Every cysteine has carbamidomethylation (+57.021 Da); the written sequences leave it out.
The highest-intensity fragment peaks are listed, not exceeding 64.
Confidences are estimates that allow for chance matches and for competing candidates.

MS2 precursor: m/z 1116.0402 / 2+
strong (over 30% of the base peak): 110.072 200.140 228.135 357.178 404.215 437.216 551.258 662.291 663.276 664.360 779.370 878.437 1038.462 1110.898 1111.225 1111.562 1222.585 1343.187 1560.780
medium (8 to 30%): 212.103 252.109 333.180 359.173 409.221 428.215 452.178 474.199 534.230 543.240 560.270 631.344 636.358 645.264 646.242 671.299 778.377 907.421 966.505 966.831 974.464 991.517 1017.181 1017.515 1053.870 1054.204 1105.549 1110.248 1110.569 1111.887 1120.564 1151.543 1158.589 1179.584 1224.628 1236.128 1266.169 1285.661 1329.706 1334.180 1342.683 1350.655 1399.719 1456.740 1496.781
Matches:
1. NLEADQPLQAIMEM[Oxidation]GAVAADK: 0.99
Mods: oxidation on M14; Calculated mass: 2230.0610 Da; Intensity explained: 31%; Cleavages seen: 14 of 20; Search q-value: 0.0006; Source protein: BAG family molecular chaperone regulator 3 (BAG3, O95817); Species: Homo sapiens; Measured neutral mass: 2230.066 Da; Cleavage: one end was not made by the enzyme; Order not fixed by the main ion series: N1-L2, P7-L8, G15-V17, A19-K21
Assigned peaks: a2 200.140 | b2 228.135 | y3 333.180 | b3 357.178 | y4 404.215 | b4 428.215 | b5 543.240 | y7 631.344 | b6 671.299 | y8 778.377 | y9 907.421 | y10-64 974.464 | y10 1038.462 | y11 1151.543 | y12-64 1158.589 | y12 1222.585 | y13 1350.655 | y15-64 1496.781 | y15 1560.780

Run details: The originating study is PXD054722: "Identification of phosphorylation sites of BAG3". Derived from Homo sapiens. Anti-FLAG immunoprecipitation of BAG3-FLAG, SDS-PAGE, band excision, in-gel trypsin digestion; EASY-nLC 1000 nanoLC, homemade C18 column, Q Exactive Plus DDA (top 20), phospho-S/T/Y search in Proteome Discoverer 2.4. Recorded for this sample: strain: HEK293; material: cells; genotype: BAG3-FLAG + CaMKIIβ(D-S)-Myc overexpression; extract: anti-FLAG immunoprecipitate, BAG3 gel band, trypsin digest. Proteins were proteolysed with trypsin. For these spectra the fragmentation method was HCD.